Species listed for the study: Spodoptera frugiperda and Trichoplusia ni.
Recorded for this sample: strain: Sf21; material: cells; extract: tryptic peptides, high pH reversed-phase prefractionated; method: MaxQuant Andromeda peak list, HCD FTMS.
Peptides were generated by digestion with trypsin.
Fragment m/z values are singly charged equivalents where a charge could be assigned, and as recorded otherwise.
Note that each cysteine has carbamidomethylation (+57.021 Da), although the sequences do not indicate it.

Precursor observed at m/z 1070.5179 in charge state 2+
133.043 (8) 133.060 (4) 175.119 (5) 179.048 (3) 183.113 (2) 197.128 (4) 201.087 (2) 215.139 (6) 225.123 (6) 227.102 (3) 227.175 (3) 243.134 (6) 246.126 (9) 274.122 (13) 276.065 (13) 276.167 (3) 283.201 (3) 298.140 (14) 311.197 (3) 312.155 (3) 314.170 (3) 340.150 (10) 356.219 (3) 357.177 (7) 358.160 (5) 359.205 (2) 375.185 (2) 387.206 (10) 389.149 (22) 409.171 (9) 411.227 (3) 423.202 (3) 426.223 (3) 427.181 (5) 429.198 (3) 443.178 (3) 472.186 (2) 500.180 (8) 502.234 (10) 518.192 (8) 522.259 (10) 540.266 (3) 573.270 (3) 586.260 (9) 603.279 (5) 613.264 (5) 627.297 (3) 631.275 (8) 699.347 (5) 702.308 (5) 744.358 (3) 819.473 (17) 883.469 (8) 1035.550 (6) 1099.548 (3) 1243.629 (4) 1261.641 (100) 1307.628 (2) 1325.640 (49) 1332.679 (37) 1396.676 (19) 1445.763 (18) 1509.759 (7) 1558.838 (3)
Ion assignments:
1261.641 → y11-CH4SO
1325.640 → y11
1332.679 → y12-CH4SO
389.149 → int. LDC
1396.676 → y12
1445.763 → y13-CH4SO
819.473 → y7-CH4SO
298.140 → int. APE
522.259 → y4-CH4SO
387.206 → int. CLL
340.150 → b3-H2O
502.234 → int. LDCL
586.260 → y4
500.180 → b4-H2O
631.275 → b5
883.469 → y7
133.043 → C(cam) immonium
518.192 → b4
1509.759 → y13
1035.550 → y9-CH4SO
215.139 → a2
243.134 → b2
225.123 → b2-H2O
175.119 → y1
699.347 → y5
613.264 → b5-H2O
603.279 → a5
358.160 → b3
1099.548 → y9
276.167 → y2
744.358 → b6
423.202 → y3
627.297 → int. PETDAL
1558.838 → y14-CH4SO
443.178 → int. PETD
411.227 → int. LAPE
359.205 → y3-CH4SO
1307.628 → y11-H2O
Top candidate: ELDCLLAPETDALLYM(ox)TR
Match confidence: confident
Next best: none
Mods: oxidation on M16 | Elemental formula: C92H150N22O32S2 | Bonds covered: 13 of 17 | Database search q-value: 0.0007 | Precursor neutral mass: 2139.021 Da | Order not fixed by the main ion series: E1-L2, P8-E9, T10-D11, A12-L13